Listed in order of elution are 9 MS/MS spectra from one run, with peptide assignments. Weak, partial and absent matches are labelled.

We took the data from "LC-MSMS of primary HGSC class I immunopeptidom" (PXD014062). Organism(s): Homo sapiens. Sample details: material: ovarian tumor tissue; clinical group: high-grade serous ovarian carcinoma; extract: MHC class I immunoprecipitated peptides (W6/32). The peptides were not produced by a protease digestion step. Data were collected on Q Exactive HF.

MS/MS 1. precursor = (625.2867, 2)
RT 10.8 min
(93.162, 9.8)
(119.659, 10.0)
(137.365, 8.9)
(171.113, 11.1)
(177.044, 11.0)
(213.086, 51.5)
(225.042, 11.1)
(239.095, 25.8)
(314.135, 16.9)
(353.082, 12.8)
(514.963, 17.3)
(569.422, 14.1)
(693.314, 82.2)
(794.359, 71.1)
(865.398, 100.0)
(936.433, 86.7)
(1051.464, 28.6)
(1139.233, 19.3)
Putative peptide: TPDAATTSRSDQ (high, 90%)
Formula: C48H80N16O23; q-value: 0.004; Neutral mass: 1248.559 Da; Residues whose order the peaks leave open: T1-P2, T7-Q12
Assigned peaks: 865.40 [y8+] | 936.43 [y9+] | 693.31 [y6+] | 794.36 [y7+] | 213.09 [int. PD] | 1051.46 [y10+] | 314.14 [b3+] | 171.11 [a2+]

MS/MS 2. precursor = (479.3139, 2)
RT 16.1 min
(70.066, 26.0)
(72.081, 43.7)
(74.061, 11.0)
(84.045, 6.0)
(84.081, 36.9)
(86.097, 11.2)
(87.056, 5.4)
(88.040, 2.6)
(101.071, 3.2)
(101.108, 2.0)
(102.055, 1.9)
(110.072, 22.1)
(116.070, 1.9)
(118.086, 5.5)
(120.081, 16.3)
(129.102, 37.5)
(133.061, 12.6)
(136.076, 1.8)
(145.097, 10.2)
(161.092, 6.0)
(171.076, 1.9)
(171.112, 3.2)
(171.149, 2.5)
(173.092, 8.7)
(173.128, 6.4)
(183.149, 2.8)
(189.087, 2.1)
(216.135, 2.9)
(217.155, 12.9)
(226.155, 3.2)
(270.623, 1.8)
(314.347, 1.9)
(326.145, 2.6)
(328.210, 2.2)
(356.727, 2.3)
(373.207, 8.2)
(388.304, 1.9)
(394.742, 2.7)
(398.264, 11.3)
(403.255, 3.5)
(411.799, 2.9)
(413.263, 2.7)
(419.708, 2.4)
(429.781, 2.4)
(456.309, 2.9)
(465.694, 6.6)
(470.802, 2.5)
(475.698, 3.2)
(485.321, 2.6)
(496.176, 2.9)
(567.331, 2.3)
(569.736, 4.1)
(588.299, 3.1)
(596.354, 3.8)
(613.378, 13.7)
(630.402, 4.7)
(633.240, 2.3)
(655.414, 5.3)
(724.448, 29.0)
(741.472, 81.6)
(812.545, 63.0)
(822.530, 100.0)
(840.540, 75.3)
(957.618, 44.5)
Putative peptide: KQRLSKVV (moderate, 70%)
Neutral mass: 956.613 Da
Assigned peaks: 822.53 [b7-H2O+] | 741.47 [b6+] | 840.54 [b7+] | 812.55 [a7+] | 957.62 [parent+] | 72.08 [imm(V)] | 84.08 [imm(K-NH3)] | 724.45 [b6-NH3+] | 613.38 [b5+] | 217.16 [y2+] | 86.10 [imm(L/I)] | 84.05 [imm(Q-NH3)] | 118.09 [y1+] | 596.35 [b5-NH3+] | 101.07 [imm(Q)] | 216.14 [int. SK] | 413.26 [b3+] | 485.32 [int. RLSK] | 470.80 [parent-NH3++] | 101.11 [a1+]

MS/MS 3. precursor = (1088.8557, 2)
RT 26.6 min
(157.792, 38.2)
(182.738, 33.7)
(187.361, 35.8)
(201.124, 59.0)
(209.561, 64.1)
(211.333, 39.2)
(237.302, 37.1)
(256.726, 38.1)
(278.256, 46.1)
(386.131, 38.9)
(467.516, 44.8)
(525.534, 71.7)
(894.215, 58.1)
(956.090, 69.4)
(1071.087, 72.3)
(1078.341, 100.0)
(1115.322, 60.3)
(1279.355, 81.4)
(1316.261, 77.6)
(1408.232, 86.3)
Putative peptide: not identified
Neutral mass: 2175.697 Da

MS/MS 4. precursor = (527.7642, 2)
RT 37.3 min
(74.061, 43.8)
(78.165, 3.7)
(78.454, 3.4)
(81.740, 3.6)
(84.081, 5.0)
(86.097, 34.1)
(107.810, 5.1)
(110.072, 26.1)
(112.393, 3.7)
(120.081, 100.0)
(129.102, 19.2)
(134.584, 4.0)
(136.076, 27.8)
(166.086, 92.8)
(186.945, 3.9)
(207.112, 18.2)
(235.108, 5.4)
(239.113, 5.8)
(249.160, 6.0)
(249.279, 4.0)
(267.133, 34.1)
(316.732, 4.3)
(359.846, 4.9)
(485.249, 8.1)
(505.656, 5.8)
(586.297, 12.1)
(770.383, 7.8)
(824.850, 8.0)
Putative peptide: AYLHTTTTF (high, 90%)
Formula: C49H71N11O15; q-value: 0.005; Neutral mass: 1053.514 Da; Residues whose order the peaks leave open: A1-Y2, L3-H4
Assigned peaks: 120.08 [imm(F)] | 166.09 [y1+] | 74.06 [imm(T)] | 86.10 [imm(L/I)] | 267.13 [y2+] | 136.08 [imm(Y)] | 110.07 [imm(H)] | 207.11 [a2+] | 586.30 [b5+] | 485.25 [b4+] | 770.38 [b7-H2O+] | 239.11 [int. HT] | 235.11 [b2+]

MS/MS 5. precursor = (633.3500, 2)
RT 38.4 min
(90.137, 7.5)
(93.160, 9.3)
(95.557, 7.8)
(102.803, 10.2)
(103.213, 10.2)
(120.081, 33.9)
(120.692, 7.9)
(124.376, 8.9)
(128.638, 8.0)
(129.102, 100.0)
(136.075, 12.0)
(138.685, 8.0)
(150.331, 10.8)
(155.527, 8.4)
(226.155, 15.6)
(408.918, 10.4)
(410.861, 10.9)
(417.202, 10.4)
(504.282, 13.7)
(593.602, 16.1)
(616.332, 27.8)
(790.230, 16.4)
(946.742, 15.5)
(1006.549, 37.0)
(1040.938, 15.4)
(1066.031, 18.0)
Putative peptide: no reliable match
Neutral mass: 1264.685 Da

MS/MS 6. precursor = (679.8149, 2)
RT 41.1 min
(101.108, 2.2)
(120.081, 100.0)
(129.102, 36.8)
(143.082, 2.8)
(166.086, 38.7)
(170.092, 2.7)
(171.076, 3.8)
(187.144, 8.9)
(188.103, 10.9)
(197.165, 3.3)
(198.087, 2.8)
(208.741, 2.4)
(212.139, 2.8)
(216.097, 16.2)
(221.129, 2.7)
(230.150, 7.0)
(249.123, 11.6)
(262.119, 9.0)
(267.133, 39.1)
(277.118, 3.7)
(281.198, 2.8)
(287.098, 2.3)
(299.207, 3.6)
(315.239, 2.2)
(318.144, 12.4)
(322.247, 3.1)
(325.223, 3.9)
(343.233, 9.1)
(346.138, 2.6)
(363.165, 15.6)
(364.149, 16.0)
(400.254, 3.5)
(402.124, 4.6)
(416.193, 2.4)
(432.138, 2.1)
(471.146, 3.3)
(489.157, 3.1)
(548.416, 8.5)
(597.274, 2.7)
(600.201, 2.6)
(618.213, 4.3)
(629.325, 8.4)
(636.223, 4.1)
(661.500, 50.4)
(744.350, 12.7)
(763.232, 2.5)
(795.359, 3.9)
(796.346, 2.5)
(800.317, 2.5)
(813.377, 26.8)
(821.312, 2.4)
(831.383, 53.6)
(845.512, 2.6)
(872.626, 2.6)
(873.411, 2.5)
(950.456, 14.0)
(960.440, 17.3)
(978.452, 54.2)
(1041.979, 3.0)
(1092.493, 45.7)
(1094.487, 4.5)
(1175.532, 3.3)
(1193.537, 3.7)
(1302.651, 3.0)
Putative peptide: GNQVSEYISNTF (high, 90%)
Formula: C59H87N15O22; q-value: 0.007; Neutral mass: 1357.615 Da; Residues whose order the peaks leave open: G1-V4, Y7-S9
Assigned peaks: 120.08 [imm(F)] | 978.45 [b9+] | 1092.49 [b10+] | 267.13 [y2+] | 166.09 [y1+] | 960.44 [y8+] | 216.10 [int. NT] | 364.15 [y3-NH3+] | 363.17 [y3-H2O+] | 950.46 [a9+] | 744.35 [y6+] | 249.12 [y2-H2O+] | 188.10 [int. NT-CO] | 1193.54 [b11+] | 1175.53 [b11-H2O+] | 198.09 [int. NT-H2O] | 873.41 [y7+]

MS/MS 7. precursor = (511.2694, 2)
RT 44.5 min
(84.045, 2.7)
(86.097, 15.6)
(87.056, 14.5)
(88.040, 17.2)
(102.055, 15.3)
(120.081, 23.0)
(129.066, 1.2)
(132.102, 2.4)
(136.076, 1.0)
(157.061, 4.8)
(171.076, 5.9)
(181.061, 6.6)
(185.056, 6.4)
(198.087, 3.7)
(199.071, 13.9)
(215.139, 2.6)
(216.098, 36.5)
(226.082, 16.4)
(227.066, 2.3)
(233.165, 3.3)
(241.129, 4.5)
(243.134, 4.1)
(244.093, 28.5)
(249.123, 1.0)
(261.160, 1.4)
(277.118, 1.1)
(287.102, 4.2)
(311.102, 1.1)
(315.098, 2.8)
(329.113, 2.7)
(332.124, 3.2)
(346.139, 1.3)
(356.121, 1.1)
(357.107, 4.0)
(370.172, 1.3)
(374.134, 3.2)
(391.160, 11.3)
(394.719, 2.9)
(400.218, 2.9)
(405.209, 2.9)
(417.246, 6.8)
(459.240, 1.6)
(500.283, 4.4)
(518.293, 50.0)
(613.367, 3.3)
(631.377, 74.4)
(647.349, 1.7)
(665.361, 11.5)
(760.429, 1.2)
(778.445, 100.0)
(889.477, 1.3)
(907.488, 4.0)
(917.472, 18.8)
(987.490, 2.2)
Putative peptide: NEFLTREL (high, 95%)
Formula: C45H72N12O15; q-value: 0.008; Neutral mass: 1020.524 Da; Residues whose order the peaks leave open: R6-E7
Assigned peaks: 778.45 [y6+] | 631.38 [y5+] | 518.29 [y4+] | 216.10 [a2+] | 244.09 [b2+] | 120.08 [imm(F)] | 226.08 [b2-H2O+] | 86.10 [imm(L/I)] | 102.06 [imm(E)] | 87.06 [a1+] | 391.16 [b3+] | 417.25 [y3+] | 500.28 [y4-H2O+] | 243.13 [y2-H2O+] | 907.49 [y7+] | 233.17 [int. FL-CO] | 613.37 [y5-H2O+] | 374.13 [b3-NH3+] | 400.22 [y3-NH3+] | 84.05 [imm(E-H2O)] | 215.14 [int. LT] | 132.10 [y1+] | 227.07 [b2-NH3+] | 261.16 [int. FL] | 889.48 [y7-H2O+] | 760.43 [y6-H2O+] | 277.12 [int. EF] | 249.12 [int. EF-CO]

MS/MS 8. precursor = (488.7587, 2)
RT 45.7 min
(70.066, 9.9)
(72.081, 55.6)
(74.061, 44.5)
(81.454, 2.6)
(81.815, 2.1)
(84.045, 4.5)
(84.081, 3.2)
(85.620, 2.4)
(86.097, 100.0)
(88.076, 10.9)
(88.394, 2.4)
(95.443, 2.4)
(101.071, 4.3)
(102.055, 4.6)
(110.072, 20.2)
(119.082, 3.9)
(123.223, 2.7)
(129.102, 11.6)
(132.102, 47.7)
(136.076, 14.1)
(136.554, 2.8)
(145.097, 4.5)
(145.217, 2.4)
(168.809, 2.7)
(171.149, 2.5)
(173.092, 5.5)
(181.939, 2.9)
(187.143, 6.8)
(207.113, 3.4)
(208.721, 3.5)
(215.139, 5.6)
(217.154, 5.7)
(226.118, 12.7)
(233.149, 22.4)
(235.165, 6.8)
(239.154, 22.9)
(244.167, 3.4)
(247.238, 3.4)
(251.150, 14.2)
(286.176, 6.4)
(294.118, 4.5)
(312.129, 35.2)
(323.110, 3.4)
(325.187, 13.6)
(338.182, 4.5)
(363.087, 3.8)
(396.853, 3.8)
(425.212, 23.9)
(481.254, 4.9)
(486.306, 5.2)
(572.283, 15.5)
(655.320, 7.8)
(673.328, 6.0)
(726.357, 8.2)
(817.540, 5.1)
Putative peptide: SSHLFTATI (very high, 98%)
Formula: C44H69N11O14; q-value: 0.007; Neutral mass: 975.503 Da; Residues whose order the peaks leave open: S1-H3
Assigned peaks: 86.10 [imm(L/I)] | 132.10 [y1+] | 74.06 [imm(T)] | 312.13 [b3+] | 425.21 [b4+] | 233.15 [y2+] | 110.07 [imm(H)] | 572.28 [b5+] | 251.15 [int. HL] | 726.36 [b7-H2O+] | 655.32 [b6-H2O+] | 286.18 [y3-H2O+] | 673.33 [b6+] | 215.14 [y2-H2O+] | 173.09 [int. TA] | 294.12 [b3-H2O+] | 145.10 [int. TA-CO] | 338.18 [int. SHL]

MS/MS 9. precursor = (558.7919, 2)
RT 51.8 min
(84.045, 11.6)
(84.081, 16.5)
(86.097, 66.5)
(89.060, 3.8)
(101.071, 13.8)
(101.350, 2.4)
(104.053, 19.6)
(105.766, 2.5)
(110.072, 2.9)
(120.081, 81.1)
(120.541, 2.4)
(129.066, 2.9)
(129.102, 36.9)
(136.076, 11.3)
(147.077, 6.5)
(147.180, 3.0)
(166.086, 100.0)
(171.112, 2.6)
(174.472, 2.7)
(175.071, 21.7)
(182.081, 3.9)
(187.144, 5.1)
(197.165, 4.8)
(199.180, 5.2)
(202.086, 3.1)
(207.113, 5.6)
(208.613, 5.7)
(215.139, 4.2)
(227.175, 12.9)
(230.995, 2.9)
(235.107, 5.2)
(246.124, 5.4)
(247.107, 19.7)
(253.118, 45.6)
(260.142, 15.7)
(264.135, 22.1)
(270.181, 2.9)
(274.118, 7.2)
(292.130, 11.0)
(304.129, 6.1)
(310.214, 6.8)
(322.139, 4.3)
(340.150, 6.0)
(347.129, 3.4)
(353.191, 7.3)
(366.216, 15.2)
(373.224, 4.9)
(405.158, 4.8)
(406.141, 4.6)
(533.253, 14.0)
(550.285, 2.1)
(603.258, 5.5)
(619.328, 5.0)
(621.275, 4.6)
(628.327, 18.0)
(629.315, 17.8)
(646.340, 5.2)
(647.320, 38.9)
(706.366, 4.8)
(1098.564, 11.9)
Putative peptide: QYMKIISSF (moderate, 70%)
Neutral mass: 1115.569 Da
Assigned peaks: 166.09 [y1+] | 120.08 [imm(F)] | 86.10 [imm(L/I)] | 253.12 [y2+] | 647.32 [b5-NH3+] | 264.14 [a2+] | 175.07 [int. SS] | 104.05 [imm(M)] | 84.08 [imm(K-NH3)] | 260.14 [int. MK] | 533.25 [b4-H2O+] | 101.07 [a1+] | 227.18 [int. II] | 84.05 [imm(Q-NH3)] | 136.08 [imm(Y)] | 292.13 [b2+] | 274.12 [b2-H2O+] | 147.08 [int. SS-CO] | 340.15 [y3+] | 646.34 [b5-H2O+] | 199.18 [int. II-CO] | 235.11 [y2-H2O+] | 373.22 [int. MKI] | 405.16 [b3-H2O+] | 406.14 [b3-NH3+] | 322.14 [y3-H2O+] | 550.29 [parent-NH3++]